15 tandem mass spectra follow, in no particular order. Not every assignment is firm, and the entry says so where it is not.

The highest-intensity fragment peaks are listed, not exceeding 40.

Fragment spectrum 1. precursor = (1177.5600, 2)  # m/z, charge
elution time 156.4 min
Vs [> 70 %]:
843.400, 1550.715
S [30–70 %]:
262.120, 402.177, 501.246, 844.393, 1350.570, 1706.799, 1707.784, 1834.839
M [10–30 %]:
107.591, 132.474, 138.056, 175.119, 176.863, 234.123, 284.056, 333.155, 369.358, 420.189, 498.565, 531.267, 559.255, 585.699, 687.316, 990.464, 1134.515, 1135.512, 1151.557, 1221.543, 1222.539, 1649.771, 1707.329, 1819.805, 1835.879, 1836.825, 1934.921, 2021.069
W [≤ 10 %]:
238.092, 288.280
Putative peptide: NFASVQGVSLESGSFPSYSAYR selected as M+1 (high)
Protein: Collagen alpha-1(XII) chain (COL12A1, Q99715)
Species: Homo sapiens
Neutral mass: 2353.105 Da (M+1 peak)
Fragment annotation: y14 at 1550.715 | y7 at 843.400 | b2 at 262.120 | y16 at 1706.799 | y12 at 1350.570 | b5-H2O at 501.246 | b4-H2O at 402.177 | y17 at 1834.839 | b3 at 333.155 | y15 at 1649.771 | a2 at 234.123 | y11 13C at 1222.539 | y8 at 990.464 | y11 at 1221.543 | b7-NH3 at 687.316 | y10 13C at 1135.512 | b4 at 420.189 | y10 at 1134.515 | y1 at 175.119

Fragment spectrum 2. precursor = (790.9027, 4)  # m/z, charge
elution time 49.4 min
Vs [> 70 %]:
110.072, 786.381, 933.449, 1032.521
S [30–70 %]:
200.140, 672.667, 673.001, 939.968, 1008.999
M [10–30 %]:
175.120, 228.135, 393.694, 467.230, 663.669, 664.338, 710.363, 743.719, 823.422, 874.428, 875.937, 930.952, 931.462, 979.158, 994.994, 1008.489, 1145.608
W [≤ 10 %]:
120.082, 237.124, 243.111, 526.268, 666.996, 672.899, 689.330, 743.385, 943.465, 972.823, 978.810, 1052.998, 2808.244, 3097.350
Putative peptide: NINQIKAYISMHSYSQHIVFPYSYTR (high)
Protein: Carboxypeptidase B2 (CPB2, Q96IY4)
Species: Homo sapiens
Neutral mass: 3159.582 Da
Fragment annotation: y6 at 786.381 | y8 at 1032.521 | imm. H at 110.072 | y7 at 933.449 | b17 3+ 13C at 673.001 | a2 at 200.140 | b17 3+ at 672.667 | b16 2+ at 939.968 | b17 2+ 13C at 1008.999 | y6 2+ at 393.694 | b16-NH3 2+ at 931.462 | b17 2+ at 1008.489 | y9 at 1145.608 | b18 3+ at 710.363 | b15 2+ at 875.937 | b16-H2O 2+ at 930.952 | y14 2+ at 874.428 | b14-H2O 2+ at 823.422 | y7 2+ at 467.230 | b2 at 228.135 | y1 at 175.120 | imm. F at 120.082 | y4 at 526.268 | internal NQ at 243.111 | b19 3+ at 743.385 | y5 at 689.330

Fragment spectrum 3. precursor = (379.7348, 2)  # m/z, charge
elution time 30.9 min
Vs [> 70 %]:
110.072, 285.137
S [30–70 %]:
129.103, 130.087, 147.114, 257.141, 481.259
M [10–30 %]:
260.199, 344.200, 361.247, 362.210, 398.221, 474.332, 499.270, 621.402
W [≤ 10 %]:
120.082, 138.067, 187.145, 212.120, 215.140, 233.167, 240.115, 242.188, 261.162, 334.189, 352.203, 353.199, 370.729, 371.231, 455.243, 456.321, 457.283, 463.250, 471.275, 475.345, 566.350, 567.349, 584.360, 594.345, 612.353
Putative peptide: HFLTLK (very high)
Protein: C-C chemokine receptor-like 2 (CCRL2, O00421)
Species: Homo sapiens
Neutral mass: 757.455 Da
Fragment annotation: imm. H at 110.072 | b2 at 285.137 | b4-H2O at 481.259 | y1-NH3 at 130.087 | y1-H2O at 129.103 | y1 at 147.114 | a2 at 257.141 | y5 at 621.402 | b4 at 499.270 | b3 at 398.221 | y2 at 260.199 | y4 at 474.332 | internal FLT-H2O at 344.200 | y3 at 361.247 | internal FLT at 362.210 | b5-H2O at 594.345 | imm. F at 120.082 | internal FL at 261.162 | a5 at 584.360 | internal FL-CO at 233.167 | b5 at 612.353 | internal LT-CO at 187.145 | internal LT at 215.140 | y4-H2O at 456.321 | precursor-H2O 2+ at 370.729 | a4 at 471.275 | y2-H2O at 242.188

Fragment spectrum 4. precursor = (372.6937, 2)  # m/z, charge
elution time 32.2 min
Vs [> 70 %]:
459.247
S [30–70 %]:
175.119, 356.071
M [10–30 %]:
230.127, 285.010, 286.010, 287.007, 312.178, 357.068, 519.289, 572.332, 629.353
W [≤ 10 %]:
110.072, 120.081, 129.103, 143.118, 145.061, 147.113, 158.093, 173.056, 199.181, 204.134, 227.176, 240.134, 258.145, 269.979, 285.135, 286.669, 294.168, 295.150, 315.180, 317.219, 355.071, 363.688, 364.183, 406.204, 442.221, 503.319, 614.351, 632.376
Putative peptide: N[Deamidated]GIFHR (very high)
Protein: MAPK/MAK/MRK overlapping kinase (MOK, Q9UQ07)
Species: Homo sapiens
Neutral mass: 743.373 Da
Fragment annotation: y3 at 459.247 | y1 at 175.119 | y2 at 312.178 | y4 at 572.332 | y5 at 629.353 | imm. F at 120.081 | y5 2+ at 315.180 | precursor-H2O 2+ at 363.688 | a3 at 258.145 | internal FH at 285.135 | y4 2+ at 286.669 | precursor-NH3 2+ at 364.183 | b2 at 173.056 | y3-NH3 at 442.221 | a2 at 145.061 | imm. H at 110.072 | y2-H2O at 294.168 | y2-NH3 at 295.150 | y1-NH3 at 158.093

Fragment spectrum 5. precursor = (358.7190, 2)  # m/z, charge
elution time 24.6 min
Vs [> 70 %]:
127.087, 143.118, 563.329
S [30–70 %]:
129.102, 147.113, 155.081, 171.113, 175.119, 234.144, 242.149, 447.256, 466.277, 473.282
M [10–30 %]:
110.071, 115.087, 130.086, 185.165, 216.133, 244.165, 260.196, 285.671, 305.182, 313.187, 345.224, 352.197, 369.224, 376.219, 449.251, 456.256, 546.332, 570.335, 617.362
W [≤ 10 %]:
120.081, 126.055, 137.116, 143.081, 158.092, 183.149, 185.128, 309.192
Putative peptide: VAVAAASK (very high)
Protein: Cellular retinoic acid-binding protein 1 (CRABP1, P29762)
Species: Homo sapiens
Neutral mass: 715.423 Da
Fragment annotation: a2 at 143.118 | b2 at 171.113 | y1-H2O at 129.102 | y1 at 147.113 | y2 at 234.144 | y5 at 447.256 | internal AVA at 242.149 | y7 at 617.362 | y4 at 376.219 | y1-NH3 at 130.086 | y3 at 305.182 | internal AVAA at 313.187 | y2-H2O at 216.133

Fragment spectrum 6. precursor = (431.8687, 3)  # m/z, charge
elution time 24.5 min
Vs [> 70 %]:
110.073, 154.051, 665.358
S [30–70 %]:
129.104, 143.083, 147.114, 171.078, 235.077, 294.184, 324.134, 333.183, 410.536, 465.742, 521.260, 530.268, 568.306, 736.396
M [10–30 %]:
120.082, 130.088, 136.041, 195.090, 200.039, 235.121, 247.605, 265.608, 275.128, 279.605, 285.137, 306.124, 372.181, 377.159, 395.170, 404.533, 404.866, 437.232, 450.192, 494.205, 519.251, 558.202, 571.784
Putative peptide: SM[Oxidation]EGHAPHHFK (very high)
Protein: 2-phosphoxylose phosphatase 1 (PXYLP1, Q8TE99)
Species: Homo sapiens
Neutral mass: 1292.584 Da
Fragment annotation: y5 at 665.358 | imm. H at 110.073 | precursor-CH4SO 3+ at 410.536 | b2-CH4SO at 171.078 | y9 2+ at 530.268 | y1-H2O at 129.104 | y2 at 294.184 | y9-H2O 2+ at 521.260 | internal EGH at 324.134 | y5 2+ at 333.183 | y6 at 736.396 | y1 at 147.114 | y8 2+ at 465.742 | b2 at 235.077 | y4 at 568.306 | internal HF at 285.137 | internal EGH-H2O at 306.124 | internal PH at 235.121 | y7 2+ at 437.232 | internal PHH at 372.181 | y1-NH3 at 130.088 | internal EGHA at 395.170 | internal GH at 195.090 | b5 2+ at 279.605 | imm. F at 120.082 | b5 at 558.202 | internal PHHF at 519.251 | b5-CH4SO at 494.205 | internal HH at 275.128

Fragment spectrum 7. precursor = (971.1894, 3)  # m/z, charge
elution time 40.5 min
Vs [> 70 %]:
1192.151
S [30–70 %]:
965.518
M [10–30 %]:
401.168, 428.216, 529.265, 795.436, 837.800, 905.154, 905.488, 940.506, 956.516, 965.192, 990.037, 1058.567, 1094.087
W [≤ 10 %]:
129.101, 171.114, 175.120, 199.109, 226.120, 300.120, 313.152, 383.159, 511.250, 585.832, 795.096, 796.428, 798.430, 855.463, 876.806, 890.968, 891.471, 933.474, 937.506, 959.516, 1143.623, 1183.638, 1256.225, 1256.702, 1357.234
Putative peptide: TPSDKPVAHVVANPQAEGQLQWLNRR (high)
Protein: Tumor necrosis factor (TNF, P01375)
Species: Homo sapiens
Neutral mass: 2910.546 Da
Fragment annotation: y21 2+ at 1192.151 | precursor-NH3 3+ at 965.518 | b5 at 529.265 | y18 2+ at 1058.567 | y24 3+ 13C at 905.488 | b4 at 401.168 | precursor-H2O 3+ at 965.192 | y19 2+ at 1094.087 | y17 2+ at 990.037 | y16 2+ at 940.506 | internal PSDK at 428.216 | y24 3+ at 905.154 | b2 at 199.109 | y25 3+ at 937.506 | y20 2+ at 1143.623 | y9 2+ at 585.832 | a2 at 171.114 | y13 2+ at 798.430 | b8 at 796.428 | y15 2+ 13C at 891.471 | y21-NH3 2+ at 1183.638 | internal PSD at 300.120 | y24 2+ at 1357.234 | b5-H2O at 511.250 | b4-H2O at 383.159 | y6-NH3 at 855.463 | y1 at 175.120 | internal PQ at 226.120 | y15 2+ at 890.968

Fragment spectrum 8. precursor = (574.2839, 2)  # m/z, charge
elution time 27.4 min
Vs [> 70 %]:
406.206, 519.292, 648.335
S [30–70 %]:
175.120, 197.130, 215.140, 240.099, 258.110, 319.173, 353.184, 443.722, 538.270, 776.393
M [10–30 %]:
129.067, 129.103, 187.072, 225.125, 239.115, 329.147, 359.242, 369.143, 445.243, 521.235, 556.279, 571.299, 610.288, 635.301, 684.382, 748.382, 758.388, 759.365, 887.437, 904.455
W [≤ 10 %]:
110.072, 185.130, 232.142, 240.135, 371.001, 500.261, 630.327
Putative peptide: EIQQELSSGR selected as M+1 (high)
Protein: Protein SON (SON, P18583)
Species: Homo sapiens
Neutral mass: 1146.553 Da (M+1 peak)
Fragment annotation: y4 at 406.206 | y5 at 519.292 | y6 at 648.335 | y7 at 776.393 | a2 at 215.140 | internal QE at 258.110 | b3-H2O at 353.184 | internal QE-H2O at 240.099 | y1 at 175.120 | y8-H2O 2+ at 443.722 | y3 at 319.173 | y8 at 904.455 | b2-H2O at 225.125 | b5-H2O at 610.288 | y7-H2O at 758.388 | y7-NH3 at 759.365 | y6-H2O at 630.327 | y2 at 232.142

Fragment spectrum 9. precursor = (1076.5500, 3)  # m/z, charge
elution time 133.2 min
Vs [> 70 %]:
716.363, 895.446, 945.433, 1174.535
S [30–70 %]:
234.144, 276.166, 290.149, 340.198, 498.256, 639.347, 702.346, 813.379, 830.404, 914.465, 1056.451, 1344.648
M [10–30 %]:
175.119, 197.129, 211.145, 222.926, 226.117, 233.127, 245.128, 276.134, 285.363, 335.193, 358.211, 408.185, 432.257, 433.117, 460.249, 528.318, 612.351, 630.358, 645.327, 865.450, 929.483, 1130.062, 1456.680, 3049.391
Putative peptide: AAFIGIGLPEPN[Deamidated]KDAIFQGLTQDQGFYTSK (low); AAFIGIGLPEPNKDAIFQ[Deamidated]GLTQDQGFYTSK (very low); AAFIGIGLPEPNKDAIFQGLTQDQGFYTSK selected as M+1 (very low)
Protein: Dihydropyrimidine dehydrogenase [NADP(+)] (DPYD, Q12882)
Species: Homo sapiens
Neutral mass: 3226.628 Da
Fragment annotation, assuming the first: y10 at 1174.535 | y8 at 945.433 | y12 at 1344.648 | y7-NH3 at 813.379 | y9-NH3 at 1056.451 | y6 at 702.346 | y4 at 498.256 | y7 at 830.404 | y2 at 234.144 | b3 at 290.149 | y3 at 335.193 | y5 at 645.327 | internal FQ at 276.134 | b7 at 630.358 | b7-H2O at 612.351 | y20 2+ at 1130.062 | b5 at 460.249 | a5 at 432.257 | internal LP at 211.145

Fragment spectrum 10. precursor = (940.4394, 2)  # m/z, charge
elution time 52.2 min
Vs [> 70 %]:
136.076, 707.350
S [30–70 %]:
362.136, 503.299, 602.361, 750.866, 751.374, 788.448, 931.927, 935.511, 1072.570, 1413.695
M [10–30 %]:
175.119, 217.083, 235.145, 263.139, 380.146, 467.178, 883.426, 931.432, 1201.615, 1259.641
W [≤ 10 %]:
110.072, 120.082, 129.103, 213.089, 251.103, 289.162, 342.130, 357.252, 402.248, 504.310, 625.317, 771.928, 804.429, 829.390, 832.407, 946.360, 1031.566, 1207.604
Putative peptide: DTYSPDEHFWVTLNR (very high)
Protein: N-acetyllactosaminide beta-1,6-N-acetylglucosaminyl-transferase (GCNT2, Q8N0V5)
Species: Homo sapiens
Neutral mass: 1878.864 Da
Fragment annotation: y11 2+ at 707.350 | imm. Y at 136.076 | y7 at 935.511 | y6 at 788.448 | y4 at 503.299 | y12 2+ 13C at 751.374 | y11 at 1413.695 | y12 2+ at 750.866 | b3-H2O at 362.136 | y5 at 602.361 | precursor-NH3 2+ at 931.927 | y8 at 1072.570 | y1 at 175.119 | precursor-H2O 2+ at 931.432 | y9 at 1201.615 | b3 at 380.146 | b2 at 217.083 | b4 at 467.178 | imm. H at 110.072 | internal YS at 251.103 | y2 at 289.162 | imm. F at 120.082 | internal PD at 213.089 | y3 at 402.248 | y13 2+ at 832.407 | internal PDE at 342.130

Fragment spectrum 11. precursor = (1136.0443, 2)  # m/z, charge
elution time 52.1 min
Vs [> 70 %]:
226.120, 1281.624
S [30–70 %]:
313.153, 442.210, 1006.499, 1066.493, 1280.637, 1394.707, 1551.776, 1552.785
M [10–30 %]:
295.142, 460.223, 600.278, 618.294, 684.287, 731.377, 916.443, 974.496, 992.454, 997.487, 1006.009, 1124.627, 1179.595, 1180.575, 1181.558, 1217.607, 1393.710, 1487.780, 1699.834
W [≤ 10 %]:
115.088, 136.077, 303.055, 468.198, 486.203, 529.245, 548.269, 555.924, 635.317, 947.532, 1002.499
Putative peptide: EMPQSFSAITLSNTEM[Oxidation]NNIK (high)
Protein: Aprataxin and PNK-like factor (APLF, Q8IW19)
Species: Homo sapiens
Neutral mass: 2270.074 Da
Fragment annotation: y11 at 1280.637 | y9 at 1066.493 | y14 13C at 1552.785 | internal PQS at 313.153 | y14 at 1551.776 | internal PQS-H2O at 295.142 | y18-NH3 2+ at 997.487 | y12 at 1393.710 | y18 2+ at 1006.009 | y10 at 1179.595 | internal PQSF at 460.223 | y5-NH3 at 618.294 | y14-CH4SO at 1487.780 | y9-CH4SO at 1002.499 | y5 at 635.317 | b4 at 486.203 | b4-H2O at 468.198

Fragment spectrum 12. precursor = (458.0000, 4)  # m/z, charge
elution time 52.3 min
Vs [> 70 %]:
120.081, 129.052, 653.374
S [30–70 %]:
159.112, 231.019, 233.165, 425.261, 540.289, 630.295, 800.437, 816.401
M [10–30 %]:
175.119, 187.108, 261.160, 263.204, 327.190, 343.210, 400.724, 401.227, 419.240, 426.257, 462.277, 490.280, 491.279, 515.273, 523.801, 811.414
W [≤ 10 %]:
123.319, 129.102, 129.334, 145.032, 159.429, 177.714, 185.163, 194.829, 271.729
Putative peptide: SVRFPNDVLFLDHIR selected as M+1 (high)
Protein: Protein phosphatase 1 regulatory subunit 27 (PPP1R27, Q86WC6)
Species: Homo sapiens
Neutral mass: 1827.971 Da (M+1 peak)
Fragment annotation: y5 at 653.374 | imm. F at 120.081 | y6 at 800.437 | y3 at 425.261 | y4 at 540.289 | b7 at 816.401 | internal LF-CO at 233.165 | a2 at 159.112 | internal LF at 261.160 | b2 at 187.108 | y1 at 175.119 | internal RFP at 401.227 | b3 at 343.210 | y6 2+ at 400.724 | b4 at 490.280 | y5 2+ at 327.190 | internal RFPN at 515.273

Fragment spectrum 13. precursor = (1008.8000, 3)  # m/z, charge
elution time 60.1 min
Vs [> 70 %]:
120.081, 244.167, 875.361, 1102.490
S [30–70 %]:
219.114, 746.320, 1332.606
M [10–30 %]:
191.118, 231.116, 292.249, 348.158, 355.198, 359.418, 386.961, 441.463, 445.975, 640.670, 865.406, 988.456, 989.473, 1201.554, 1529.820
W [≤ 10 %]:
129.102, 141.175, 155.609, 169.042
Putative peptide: FAESTEISELSHN[Deamidated]FVMVNLEDEEEPK (moderate); FAESTEISELSHNFVMVNLEDEEEPK selected as M+1 (very low)
A deamidated peptide is hard to tell from a heavier isotope of the unmodified one.
Protein: Thioredoxin domain-containing protein 12 (TXNDC12, O95881)
Species: Homo sapiens
Neutral mass: 3023.378 Da
Fragment annotation, assuming the first: y9 at 1102.490 | y2 at 244.167 | y7 at 875.361 | imm. F at 120.081 | y11 at 1332.606 | b2 at 219.114 | y6 at 746.320 | y3-H2O at 355.198 | y10 at 1201.554 | b3 at 348.158 | a2 at 191.118 | y8 at 988.456 | internal VM at 231.116 | b8 at 865.406 | y1-H2O at 129.102

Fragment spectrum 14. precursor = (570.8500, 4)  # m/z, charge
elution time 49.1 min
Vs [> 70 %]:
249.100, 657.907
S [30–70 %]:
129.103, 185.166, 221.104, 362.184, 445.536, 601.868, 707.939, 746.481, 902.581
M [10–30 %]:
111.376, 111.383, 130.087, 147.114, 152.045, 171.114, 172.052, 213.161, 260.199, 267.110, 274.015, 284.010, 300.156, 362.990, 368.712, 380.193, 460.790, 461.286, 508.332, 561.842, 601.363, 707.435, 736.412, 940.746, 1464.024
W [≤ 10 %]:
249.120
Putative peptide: EHLFKVLVIGELGVGKTSIIK (very high)
Protein: Ras-related protein Rab-32 (RAB32, Q13637)
Species: Homo sapiens
Neutral mass: 2279.371 Da
Fragment annotation: b2-H2O at 249.100 | y13 2+ at 657.907 | y1-H2O at 129.103 | y7 at 746.481 | internal VL-CO at 185.166 | y9 at 902.581 | b3-H2O at 362.184 | y10 2+ at 508.332 | b3 at 380.193 | internal IGE at 300.156 | b2 at 267.110 | internal VL at 213.161 | internal IG at 171.114 | b6-H2O at 736.412 | y12 2+ at 601.363 | y14 2+ at 707.435 | y1-NH3 at 130.087 | b6-H2O 2+ at 368.712 | y1 at 147.114 | y2 at 260.199

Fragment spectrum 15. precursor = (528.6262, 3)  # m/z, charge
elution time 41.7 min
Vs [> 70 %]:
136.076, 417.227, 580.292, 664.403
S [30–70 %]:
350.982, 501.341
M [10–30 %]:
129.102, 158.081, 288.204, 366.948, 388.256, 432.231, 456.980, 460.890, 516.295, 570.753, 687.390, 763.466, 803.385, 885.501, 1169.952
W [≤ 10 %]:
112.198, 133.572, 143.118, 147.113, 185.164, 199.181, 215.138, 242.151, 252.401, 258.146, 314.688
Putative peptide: RM[Oxidation]LYPGSVYLLQK (very high)
Protein: Phosphatidylserine lipase ABHD16A (ABHD16A, O95870)
Species: Homo sapiens
Neutral mass: 1582.857 Da
Fragment annotation: b4 at 580.292 | imm. Y at 136.076 | y5 at 664.403 | b3 at 417.227 | y4 at 501.341 | y3 at 388.256 | y6 at 763.466 | b7-H2O at 803.385 | b4-CH4SO at 516.295 | y1-H2O at 129.102 | y2-NH3 at 258.146 | internal LQ at 242.151 | y1 at 147.113

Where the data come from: The sample comes from Homo sapiens. The sample was digested using trypsin. The technique used to fragment the peptides was HCD.